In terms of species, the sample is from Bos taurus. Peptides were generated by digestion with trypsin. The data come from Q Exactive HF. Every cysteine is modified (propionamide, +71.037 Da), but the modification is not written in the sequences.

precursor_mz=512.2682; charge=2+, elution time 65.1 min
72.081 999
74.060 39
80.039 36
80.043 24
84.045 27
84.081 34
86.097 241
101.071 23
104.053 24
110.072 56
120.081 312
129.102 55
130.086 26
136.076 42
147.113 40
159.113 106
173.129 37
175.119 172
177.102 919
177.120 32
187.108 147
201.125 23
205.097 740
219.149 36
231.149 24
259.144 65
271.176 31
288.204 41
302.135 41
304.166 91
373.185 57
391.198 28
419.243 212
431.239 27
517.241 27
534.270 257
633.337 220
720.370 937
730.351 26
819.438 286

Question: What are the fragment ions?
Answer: y1 +R at 175.119, y2 +I at 288.204, y3 +M at 419.243, y4 +D at 534.270, y5 +V at 633.337, y6 +S at 720.370, y7 +V at 819.438, b2 +GF at 205.097, b3 +V at 304.166, b4 +S at 391.198, y2-NH3 at 271.176, y4-NH3 at 517.241, b4-H2O at 373.185, a2 at 177.102, VS-CO internal at 159.113, VS internal at 187.108, SVD internal at 302.135, immonium V at 72.081, immonium L/I at 86.097, immonium M at 104.053, immonium F at 120.081

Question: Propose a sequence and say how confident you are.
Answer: GFVSVDMIR - firm, 99%

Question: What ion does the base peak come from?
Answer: For m/z 72.081, the assignment is immonium V: the immonium ion of valine.

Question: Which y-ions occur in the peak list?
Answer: y1, y2, y3, y4, y5, y6 and y7.

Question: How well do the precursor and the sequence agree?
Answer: The deviation from the calculated m/z of 512.2682 is -0.1 ppm.